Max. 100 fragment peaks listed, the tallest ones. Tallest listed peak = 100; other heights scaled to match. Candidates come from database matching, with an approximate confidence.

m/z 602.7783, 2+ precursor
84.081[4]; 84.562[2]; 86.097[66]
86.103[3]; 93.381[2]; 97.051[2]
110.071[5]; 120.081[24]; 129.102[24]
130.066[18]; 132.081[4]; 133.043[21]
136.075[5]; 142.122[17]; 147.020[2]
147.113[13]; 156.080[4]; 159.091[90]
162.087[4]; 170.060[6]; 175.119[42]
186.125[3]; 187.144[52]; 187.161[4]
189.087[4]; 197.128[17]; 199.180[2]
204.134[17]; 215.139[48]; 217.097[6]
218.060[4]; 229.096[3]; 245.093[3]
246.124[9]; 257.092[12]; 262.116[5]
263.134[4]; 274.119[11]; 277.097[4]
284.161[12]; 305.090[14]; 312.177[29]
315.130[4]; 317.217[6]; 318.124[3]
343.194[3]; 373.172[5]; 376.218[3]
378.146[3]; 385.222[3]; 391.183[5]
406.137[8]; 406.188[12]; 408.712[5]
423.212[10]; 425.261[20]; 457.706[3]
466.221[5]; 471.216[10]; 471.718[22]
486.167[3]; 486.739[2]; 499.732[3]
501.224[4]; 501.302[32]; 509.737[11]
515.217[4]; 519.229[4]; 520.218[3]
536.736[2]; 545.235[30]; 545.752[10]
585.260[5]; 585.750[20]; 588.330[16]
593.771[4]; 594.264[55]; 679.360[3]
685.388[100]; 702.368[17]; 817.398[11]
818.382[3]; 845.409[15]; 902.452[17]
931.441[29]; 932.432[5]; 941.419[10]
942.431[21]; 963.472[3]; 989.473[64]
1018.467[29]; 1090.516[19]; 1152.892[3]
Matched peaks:
imm(W)	159.09
imm(L/I)	86.10
parent-NH3(2+)	594.26
y1	175.12
y2	312.18
y8	1018.47
y7	931.44
y3	425.26
y5	702.37
y4	588.33
b2	274.12
y6	817.40
y8(2+)	509.74
a2	246.12
y7(2+)	466.22
imm(Y)	136.08
imm(H)	110.07
y8-NH3(2+)	501.22
parent-H2O(2+)	593.77
y7-NH3(2+)	457.71
b4-NH3	486.17
Peptide matches:
#1 WSNDNYIHR, very high, 99%
Calculated mass: 1203.5421 Da
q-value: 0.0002
Protein: Uncharacterized protein (PSYICH_LOCUS8518, A0A9P0GG61)
Position in protein: 345-353
Protein's organism: Psylliodes chrysocephalus
Measured neutral mass: 1203.542 Da
Likely interfering peptide: ITSGC[Carbamidomethyl]PSPSLGK, 2+, precursor 602.31. Ions: y1 147.11, y2 204.13, b2 215.14, y3 317.22, y5 501.30, y7 685.39, y10 989.47, y11 1090.52

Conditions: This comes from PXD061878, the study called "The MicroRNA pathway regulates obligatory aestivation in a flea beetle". The sample is from Psylliodes chrysocephalus. Sample details: material: whole body, adult females (pool of 4). Digest: trypsin. Note that the data were acquired on Q Exactive with HCD fragmentation.